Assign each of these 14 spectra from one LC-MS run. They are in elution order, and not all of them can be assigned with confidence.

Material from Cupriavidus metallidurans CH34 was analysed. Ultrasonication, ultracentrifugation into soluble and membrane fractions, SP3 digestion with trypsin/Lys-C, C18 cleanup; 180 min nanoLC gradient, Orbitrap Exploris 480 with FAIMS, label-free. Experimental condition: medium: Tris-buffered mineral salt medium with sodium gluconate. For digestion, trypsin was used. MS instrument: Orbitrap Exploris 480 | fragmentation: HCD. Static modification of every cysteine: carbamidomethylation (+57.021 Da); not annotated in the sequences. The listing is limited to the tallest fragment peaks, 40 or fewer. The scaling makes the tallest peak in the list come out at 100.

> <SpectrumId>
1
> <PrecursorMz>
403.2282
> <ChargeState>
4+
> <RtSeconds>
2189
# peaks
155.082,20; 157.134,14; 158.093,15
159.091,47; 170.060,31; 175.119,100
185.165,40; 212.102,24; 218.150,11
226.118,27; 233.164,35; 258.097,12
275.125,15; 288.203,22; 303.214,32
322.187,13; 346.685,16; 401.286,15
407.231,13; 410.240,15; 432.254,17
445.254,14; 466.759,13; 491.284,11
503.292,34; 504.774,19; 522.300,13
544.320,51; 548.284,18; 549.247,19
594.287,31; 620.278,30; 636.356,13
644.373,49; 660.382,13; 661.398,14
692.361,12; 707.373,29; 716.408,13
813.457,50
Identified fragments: none
Leading candidate: no confident match

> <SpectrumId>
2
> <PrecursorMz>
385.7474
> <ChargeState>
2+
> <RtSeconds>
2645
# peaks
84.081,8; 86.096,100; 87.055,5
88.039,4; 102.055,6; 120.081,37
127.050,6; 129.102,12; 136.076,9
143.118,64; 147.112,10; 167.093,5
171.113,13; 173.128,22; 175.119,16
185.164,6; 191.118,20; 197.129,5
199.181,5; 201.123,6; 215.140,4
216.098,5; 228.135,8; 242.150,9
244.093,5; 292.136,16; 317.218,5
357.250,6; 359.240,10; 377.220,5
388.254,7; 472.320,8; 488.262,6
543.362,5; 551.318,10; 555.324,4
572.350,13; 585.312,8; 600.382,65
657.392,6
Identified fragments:
175.119 → y_1 +R
359.240 → y_3 +LA
472.320 → y_4 +L
543.362 → y_5 +A
600.382 → y_6 +G
171.113 → b_2 +AV
228.135 → b_3 +G
143.118 → a_2
242.150 → int GAL
86.096 → imm. L/I
Leading candidate: AVGALLAR
Probability correct: 0.80

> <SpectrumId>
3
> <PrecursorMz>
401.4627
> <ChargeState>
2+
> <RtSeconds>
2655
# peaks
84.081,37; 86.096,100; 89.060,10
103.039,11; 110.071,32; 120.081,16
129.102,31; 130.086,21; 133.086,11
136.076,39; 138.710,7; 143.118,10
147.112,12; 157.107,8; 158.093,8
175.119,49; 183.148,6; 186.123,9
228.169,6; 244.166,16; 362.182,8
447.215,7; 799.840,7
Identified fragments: none
Leading candidate: unknown

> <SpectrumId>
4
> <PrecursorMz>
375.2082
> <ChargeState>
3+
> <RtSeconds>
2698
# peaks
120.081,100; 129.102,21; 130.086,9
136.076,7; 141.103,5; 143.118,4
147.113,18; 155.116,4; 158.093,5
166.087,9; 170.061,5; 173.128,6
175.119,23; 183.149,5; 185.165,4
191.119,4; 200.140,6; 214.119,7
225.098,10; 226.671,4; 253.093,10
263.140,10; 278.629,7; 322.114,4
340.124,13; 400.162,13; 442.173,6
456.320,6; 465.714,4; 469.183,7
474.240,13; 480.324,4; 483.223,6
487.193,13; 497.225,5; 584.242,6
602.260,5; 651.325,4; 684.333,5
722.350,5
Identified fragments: none
Leading candidate: no reliable match

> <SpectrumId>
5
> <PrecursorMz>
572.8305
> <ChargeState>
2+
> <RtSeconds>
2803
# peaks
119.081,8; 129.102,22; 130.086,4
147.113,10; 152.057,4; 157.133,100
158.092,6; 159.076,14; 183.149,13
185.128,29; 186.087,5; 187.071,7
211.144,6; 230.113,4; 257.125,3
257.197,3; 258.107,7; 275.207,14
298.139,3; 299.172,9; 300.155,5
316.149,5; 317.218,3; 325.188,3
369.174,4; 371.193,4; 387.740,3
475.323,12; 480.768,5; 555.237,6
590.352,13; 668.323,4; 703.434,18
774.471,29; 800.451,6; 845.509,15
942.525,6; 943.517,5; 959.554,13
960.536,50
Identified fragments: none
Leading candidate: no peptide assigned

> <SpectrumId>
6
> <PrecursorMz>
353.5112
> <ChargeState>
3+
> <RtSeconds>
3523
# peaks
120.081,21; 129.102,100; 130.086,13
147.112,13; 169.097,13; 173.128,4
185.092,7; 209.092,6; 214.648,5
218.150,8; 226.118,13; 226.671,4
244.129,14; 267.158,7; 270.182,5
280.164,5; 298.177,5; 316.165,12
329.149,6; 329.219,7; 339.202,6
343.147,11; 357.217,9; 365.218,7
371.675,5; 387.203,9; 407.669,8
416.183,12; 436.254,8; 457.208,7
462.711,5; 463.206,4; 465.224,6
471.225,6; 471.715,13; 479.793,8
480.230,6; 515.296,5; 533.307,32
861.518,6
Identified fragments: none
Leading candidate: no reliable match

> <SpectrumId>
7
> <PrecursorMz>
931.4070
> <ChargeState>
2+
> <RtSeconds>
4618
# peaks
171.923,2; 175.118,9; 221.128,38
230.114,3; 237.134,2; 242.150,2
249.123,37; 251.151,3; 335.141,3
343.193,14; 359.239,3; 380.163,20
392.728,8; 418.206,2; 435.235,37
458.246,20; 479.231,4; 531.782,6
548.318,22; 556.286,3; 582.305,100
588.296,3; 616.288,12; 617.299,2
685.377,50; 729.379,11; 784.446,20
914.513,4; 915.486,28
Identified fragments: none
Leading candidate: no peptide assigned

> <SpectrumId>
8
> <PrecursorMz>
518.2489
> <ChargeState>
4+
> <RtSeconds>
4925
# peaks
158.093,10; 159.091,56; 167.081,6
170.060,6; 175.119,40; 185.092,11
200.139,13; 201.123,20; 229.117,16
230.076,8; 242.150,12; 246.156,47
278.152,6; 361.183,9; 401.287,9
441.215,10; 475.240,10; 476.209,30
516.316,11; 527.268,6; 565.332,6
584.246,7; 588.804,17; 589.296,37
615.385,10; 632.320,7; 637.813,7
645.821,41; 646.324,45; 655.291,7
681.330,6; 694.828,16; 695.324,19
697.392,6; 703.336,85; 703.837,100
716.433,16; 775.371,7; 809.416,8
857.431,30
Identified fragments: none
Leading candidate: unknown

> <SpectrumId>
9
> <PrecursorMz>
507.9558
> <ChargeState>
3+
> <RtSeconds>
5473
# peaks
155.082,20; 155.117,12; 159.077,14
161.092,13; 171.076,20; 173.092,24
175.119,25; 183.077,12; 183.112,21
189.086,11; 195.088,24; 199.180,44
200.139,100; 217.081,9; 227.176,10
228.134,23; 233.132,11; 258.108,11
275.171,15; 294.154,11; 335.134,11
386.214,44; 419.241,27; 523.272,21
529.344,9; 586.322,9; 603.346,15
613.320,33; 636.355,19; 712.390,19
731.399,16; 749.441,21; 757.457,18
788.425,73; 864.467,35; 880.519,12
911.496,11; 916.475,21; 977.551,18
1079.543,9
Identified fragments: none
Leading candidate: unknown
A peptide near this m/z would explain some peaks: ILTDYGFVGHPFR (3+), giving y_1 175.119, b_2 227.176, y_3 419.241, y_5 613.320, y_6 712.390, y_8 916.475, y_9 1079.543

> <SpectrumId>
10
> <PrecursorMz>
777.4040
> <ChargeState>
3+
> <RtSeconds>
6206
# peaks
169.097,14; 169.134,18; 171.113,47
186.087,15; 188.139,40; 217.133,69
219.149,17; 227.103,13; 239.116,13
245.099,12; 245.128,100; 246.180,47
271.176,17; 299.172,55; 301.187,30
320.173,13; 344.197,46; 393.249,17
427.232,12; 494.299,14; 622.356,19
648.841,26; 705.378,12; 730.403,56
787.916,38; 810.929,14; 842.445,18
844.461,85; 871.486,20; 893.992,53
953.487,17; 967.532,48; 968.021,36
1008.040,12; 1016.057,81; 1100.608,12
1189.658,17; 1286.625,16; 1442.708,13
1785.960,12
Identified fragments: none
Leading candidate: unidentified
A peptide near this m/z would explain some peaks: LGQPFVIDNRPGATGAIGATFVK (3+), giving b_2 171.113, y_2 246.180, b_3 299.172, y_3 393.249, y_4 494.299, y_6 622.356, y_13 1189.658

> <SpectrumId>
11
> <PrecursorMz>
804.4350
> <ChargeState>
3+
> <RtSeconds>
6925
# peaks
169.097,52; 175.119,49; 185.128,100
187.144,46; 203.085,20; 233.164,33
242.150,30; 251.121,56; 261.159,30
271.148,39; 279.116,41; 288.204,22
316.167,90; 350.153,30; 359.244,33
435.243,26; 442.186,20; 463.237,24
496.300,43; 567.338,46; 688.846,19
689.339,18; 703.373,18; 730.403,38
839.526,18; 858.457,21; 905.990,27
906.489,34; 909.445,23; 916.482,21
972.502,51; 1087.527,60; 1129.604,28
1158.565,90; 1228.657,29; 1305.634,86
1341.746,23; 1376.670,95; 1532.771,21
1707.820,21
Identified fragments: none
Leading candidate: unassigned

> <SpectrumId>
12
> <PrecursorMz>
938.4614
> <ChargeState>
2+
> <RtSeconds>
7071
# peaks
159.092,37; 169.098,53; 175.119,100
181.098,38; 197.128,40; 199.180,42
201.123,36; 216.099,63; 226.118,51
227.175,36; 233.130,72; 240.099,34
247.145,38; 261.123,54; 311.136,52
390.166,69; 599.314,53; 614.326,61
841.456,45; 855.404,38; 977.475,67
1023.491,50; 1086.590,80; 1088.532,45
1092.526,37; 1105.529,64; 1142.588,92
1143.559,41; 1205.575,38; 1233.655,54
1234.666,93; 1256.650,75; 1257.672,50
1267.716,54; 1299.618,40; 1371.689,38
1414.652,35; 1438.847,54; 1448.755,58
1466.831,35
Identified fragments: none
Leading candidate: none found

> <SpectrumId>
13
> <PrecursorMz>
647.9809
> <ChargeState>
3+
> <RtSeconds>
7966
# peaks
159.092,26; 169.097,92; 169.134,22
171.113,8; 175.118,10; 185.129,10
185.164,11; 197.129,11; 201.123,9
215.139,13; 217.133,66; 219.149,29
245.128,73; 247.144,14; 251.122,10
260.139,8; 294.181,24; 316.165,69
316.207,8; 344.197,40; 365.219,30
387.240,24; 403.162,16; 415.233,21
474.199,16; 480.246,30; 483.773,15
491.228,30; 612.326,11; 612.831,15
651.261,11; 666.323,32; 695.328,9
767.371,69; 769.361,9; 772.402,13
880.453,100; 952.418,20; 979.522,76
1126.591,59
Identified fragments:
491.228 → y_4
651.261 → y_5 +C
952.418 → y_8 +TSL
695.328 → b_6
474.199 → y_4-NH3
251.122 → a_2
Leading candidate: MFMTALVPVTSLCPCSK
Probability correct: 0.75
Probable co-eluting peptide: APFVLTWDAFK (2+), giving b_2 169.097, y_2 294.181, b_3 316.165, y_3 365.219, b_4 415.233, y_4 480.246, y_5 666.323, y_6 767.371, y_7 880.453, y_8 979.522, y_9 1126.591

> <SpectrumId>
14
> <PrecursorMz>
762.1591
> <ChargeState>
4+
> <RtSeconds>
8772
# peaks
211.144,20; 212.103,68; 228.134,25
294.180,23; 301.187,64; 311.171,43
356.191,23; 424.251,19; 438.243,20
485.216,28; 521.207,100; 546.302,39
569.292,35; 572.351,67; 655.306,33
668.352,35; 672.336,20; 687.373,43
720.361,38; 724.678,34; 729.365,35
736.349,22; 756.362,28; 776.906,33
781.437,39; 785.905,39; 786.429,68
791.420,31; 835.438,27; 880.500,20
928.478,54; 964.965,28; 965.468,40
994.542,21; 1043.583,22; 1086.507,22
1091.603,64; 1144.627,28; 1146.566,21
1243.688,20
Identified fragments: none
Leading candidate: none found